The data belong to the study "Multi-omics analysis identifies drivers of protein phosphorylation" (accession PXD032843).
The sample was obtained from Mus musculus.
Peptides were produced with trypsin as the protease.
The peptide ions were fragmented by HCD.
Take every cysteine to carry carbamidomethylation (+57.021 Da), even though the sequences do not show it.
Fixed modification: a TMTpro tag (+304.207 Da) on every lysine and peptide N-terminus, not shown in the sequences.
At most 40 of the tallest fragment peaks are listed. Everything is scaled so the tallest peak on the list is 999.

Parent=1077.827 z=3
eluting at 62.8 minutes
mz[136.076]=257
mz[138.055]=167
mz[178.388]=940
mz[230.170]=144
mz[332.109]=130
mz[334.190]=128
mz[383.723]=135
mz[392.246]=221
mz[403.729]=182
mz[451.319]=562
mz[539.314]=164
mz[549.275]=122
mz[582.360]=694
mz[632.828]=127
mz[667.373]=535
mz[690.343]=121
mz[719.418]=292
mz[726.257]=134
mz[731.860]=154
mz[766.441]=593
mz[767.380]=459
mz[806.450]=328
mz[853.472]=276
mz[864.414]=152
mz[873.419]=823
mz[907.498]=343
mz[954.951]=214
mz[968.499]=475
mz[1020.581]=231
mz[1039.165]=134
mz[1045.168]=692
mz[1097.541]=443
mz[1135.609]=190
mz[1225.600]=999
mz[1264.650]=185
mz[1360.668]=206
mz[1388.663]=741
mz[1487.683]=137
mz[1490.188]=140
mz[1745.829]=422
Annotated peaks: {"136.076": "immonium Y", "332.109": "int. SDE", "392.246": "b1", "403.729": "y4(2+)", "451.319": "y1", "539.314": "b2", "582.360": "y2", "632.828": "y8(2+)", "667.373": "b3", "690.343": "y9(2+)", "719.418": "y3", "731.860": "y10-98(2+)", "766.441": "b4", "767.380": "y11-98(2+)", "806.450": "y4", "853.472": "b5", "873.419": "y13-98(2+)", "907.498": "y5", "954.951": "y14-98(2+)", "968.499": "b6", "1020.581": "y6", "1045.168": "precursor-98(3+)", "1097.541": "b7", "1135.609": "y7", "1225.600": "b8", "1264.650": "y8", "1360.668": "a9", "1388.663": "b9", "1745.829": "y13-98"}
Rank 1: SFQVSDEQYPDAT(+79.97)DEDLTSHMK
ID confidence: confident
Share of listed intensity explained: 83%; Bonds covered: 18 of 21; Protein's organism: Mus musculus